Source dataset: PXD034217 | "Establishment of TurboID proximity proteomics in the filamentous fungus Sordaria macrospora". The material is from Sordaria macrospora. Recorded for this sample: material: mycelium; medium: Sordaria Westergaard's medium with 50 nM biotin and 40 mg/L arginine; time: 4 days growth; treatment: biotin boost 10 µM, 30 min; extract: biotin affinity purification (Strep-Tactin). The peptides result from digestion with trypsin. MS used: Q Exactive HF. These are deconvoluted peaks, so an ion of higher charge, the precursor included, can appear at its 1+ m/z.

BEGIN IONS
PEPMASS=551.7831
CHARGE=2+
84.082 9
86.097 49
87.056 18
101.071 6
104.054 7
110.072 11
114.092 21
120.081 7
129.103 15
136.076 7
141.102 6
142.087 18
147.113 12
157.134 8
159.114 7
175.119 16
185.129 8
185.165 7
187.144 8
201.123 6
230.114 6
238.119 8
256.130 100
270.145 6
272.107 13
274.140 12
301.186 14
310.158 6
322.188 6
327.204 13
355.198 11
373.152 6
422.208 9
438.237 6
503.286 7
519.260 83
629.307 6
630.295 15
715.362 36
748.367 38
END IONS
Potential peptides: unidentified
Observed mass: 1101.552 Da